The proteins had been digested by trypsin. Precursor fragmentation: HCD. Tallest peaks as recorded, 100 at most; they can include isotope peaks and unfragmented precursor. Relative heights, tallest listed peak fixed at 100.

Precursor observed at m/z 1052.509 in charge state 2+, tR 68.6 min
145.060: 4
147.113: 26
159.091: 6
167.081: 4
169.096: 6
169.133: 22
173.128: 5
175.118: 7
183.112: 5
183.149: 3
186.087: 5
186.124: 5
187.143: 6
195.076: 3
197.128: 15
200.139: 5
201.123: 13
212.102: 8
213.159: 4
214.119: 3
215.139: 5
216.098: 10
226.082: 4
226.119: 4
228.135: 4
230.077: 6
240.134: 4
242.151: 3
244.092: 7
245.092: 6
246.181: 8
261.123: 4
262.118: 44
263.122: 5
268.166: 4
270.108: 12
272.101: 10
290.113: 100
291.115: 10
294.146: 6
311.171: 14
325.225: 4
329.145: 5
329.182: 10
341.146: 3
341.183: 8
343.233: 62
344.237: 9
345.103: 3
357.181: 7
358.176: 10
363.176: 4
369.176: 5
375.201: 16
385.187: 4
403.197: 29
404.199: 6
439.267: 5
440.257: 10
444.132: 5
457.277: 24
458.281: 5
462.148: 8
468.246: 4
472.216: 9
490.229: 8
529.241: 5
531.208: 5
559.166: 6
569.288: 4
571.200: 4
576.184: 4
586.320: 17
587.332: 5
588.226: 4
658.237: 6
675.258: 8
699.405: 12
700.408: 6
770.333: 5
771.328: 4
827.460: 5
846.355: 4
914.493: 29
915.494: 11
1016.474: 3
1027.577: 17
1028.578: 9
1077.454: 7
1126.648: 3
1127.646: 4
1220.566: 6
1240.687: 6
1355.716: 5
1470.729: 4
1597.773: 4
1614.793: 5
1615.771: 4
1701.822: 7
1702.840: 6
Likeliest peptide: (+27.99)-NFLSGSDDNVISQIENPVK
Reliability: favoured
Other contenders: none found
Neutral mass: 2103.003 Da
Matched peaks:
m/z 145.060: SG internal
m/z 147.113: y1
m/z 169.133: PV-CO internal
m/z 173.128: LS-CO internal
m/z 183.112: LS-H2O internal
m/z 186.124: NV-CO internal
m/z 197.128: PV internal
m/z 201.123: LS internal
m/z 212.102: NP internal
m/z 213.159: VI internal
m/z 214.119: NV internal
m/z 216.098: SQ internal
m/z 226.082: EN-H2O internal
m/z 230.077: DN internal
m/z 242.151: QI internal
m/z 244.092: EN internal
m/z 246.181: y2
m/z 262.118: a2
m/z 263.122: a2 M+1
m/z 272.101: b2-H2O
m/z 290.113: b2
m/z 291.115: b2 M+1
m/z 311.171: NPV internal
m/z 325.225: y3-H2O
m/z 329.145: DNV internal
m/z 329.182: ISQ internal
m/z 341.146: ENP internal
m/z 343.233: y3
m/z 344.237: y3 M+1
m/z 345.103: DDN internal
m/z 375.201: a3
m/z 385.187: b3-H2O
m/z 403.197: b3
m/z 404.199: b3 M+1
m/z 439.267: y4-H2O
m/z 457.277: y4
m/z 458.281: y4 M+1
m/z 472.216: b4-H2O
m/z 490.229: b4
m/z 529.241: b5-H2O
m/z 569.288: y5-NH3
m/z 586.320: y5
m/z 699.405: y6
m/z 700.408: y6 M+1
m/z 827.460: y7
m/z 914.493: y8
m/z 915.494: y8 M+1
m/z 1027.577: y9
m/z 1028.578: y9 M+1
m/z 1077.454: b10
m/z 1126.648: y10
m/z 1127.646: y10 M+1
m/z 1240.687: y11
m/z 1355.716: y12
m/z 1470.729: y13
m/z 1597.773: y15-NH3
m/z 1614.793: y15
m/z 1701.822: y16